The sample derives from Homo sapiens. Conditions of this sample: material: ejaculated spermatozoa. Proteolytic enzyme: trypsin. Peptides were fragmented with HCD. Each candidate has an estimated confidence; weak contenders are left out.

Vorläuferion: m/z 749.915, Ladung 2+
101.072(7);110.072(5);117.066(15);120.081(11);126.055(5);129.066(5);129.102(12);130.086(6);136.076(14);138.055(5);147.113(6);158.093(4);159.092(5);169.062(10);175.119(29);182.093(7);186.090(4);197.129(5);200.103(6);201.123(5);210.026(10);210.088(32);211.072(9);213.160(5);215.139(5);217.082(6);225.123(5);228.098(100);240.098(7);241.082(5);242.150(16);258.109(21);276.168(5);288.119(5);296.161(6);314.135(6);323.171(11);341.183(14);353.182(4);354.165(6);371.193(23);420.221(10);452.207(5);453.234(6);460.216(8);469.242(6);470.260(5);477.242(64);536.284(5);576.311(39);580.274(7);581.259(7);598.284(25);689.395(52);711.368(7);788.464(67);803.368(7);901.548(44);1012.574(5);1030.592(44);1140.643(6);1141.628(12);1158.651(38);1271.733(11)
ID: (+42.01)-GQIQEIVLVGGSTR 99%
Mods: acetylation on the N-terminus | Chemical formula: C64H111N19O22 | Monoisotopic mass: 1497.8151 Da | Source protein: Heat shock-related 70 kDa protein 2 (HSPA2, P54652) | Taxon: Homo sapiens | Neutral mass: 1497.815 Da
Fragment ions: immonium Q (101.072), y(1)-NH3 (158.093), y(1) (175.119), a(2) (200.103), b(2)-H2O (210.088), b(2)-NH3 (211.072), IV internal (213.160), b(2) (228.098), QE-H2O internal (240.098), QI internal (242.150), QE internal (258.109), y(2) (276.168), b(3)-H2O (323.171), b(3) (341.183), IQE-H2O internal (353.182), IQE internal (371.193), y(4) (420.221), y(5)-NH3 (460.216), b(4) (469.242), QEIV internal (470.260), y(5) (477.242), y(6) (576.311), b(5)-H2O (580.274), b(5)-NH3 (581.259), b(5) (598.284), y(7) (689.395), b(6) (711.368), y(8) (788.464), y(9) (901.548), y(10)-H2O (1012.574), y(10) (1030.592), y(11)-H2O (1140.643), y(11)-NH3 (1141.628), y(11) (1158.651), y(12) (1271.733)